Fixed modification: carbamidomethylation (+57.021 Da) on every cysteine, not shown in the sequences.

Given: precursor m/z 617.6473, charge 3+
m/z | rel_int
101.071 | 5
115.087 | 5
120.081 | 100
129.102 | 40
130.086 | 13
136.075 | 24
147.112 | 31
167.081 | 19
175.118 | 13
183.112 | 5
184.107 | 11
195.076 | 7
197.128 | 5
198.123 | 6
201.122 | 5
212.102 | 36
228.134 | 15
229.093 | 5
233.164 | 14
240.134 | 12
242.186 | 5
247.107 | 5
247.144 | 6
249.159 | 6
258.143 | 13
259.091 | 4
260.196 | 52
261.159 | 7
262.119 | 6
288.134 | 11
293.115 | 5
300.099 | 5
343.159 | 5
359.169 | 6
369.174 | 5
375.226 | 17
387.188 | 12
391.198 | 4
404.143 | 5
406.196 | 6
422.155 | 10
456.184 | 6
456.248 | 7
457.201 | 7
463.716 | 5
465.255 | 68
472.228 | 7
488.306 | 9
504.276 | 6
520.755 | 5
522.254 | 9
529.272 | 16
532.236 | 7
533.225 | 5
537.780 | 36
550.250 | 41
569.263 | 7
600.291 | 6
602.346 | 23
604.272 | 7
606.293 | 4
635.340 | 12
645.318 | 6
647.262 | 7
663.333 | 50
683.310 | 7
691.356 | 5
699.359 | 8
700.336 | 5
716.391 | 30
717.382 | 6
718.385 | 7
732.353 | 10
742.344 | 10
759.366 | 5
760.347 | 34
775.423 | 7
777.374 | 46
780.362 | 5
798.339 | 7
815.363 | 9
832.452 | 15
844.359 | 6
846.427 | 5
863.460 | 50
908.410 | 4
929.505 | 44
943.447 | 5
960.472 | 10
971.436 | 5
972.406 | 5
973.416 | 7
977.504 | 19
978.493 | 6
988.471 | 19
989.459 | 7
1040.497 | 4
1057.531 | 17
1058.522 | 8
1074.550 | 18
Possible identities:
1. KEEYINPNFNNLDLK | high
Formula: C83H127N21O27
Theoretical neutral mass: 1849.9210 Da
Error: -0.5 ppm
Share of listed intensity explained: 68%
Bond coverage: 13 of 14
Protein: Protein TIC 214 (tic214, A0A2Z6DTA6)
Protein's organism: Marchantia polymorpha
Order taken from the database: K1-E2
Annotation:
120.081 → immonium F
260.196 → y2
663.333 → b5
863.460 → y7
777.374 → b6
550.250 → b4
129.102 → y1-H2O
537.780 → y9++
212.102 → internal NP
760.347 → b6-NH3
147.112 → y1
716.391 → y6
136.075 → immonium Y
602.346 → y5
977.504 → y8
988.471 → b8
1074.550 → y9
1057.531 → y9-NH3
375.226 → y3
529.272 → y9-NH3++
228.134 → internal IN
258.143 → b2
130.086 → y1-NH3
387.188 → b3
240.134 → b2-H2O
635.340 → a5
184.107 → internal NP-CO
960.472 → y8-NH3
422.155 → internal EEY
488.306 → y4
522.254 → a4
699.359 → y6-NH3
532.236 → b4-H2O
457.201 → internal NNLD
359.169 → internal PNF
645.318 → b5-H2O
406.196 → internal EYI
262.119 → internal NF
846.427 → y7-NH3
759.366 → b6-H2O
404.143 → internal EEY-H2O
700.336 → internal PNFNNL
533.225 → b4-NH3
369.174 → b3-H2O
229.093 → internal NN
343.159 → internal NLD
242.186 → y2-H2O
971.436 → b8-NH3
293.115 → internal EY
391.198 → internal YIN
259.091 → internal EE

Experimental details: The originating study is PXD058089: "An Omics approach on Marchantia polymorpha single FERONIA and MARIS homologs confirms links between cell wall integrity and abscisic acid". Species sampled: Marchantia polymorpha. Experimental condition: run type: fraction series; material: thallus with rhizoids; pooled conditions: Tak-1, Tak-2, Mpfer-1, Mpmri-1; extract: strong cation exchange fractionation; fraction: SCX fraction 7. Proteolysis: trypsin. Spectra were recorded on Q Exactive Plus using HCD fragmentation.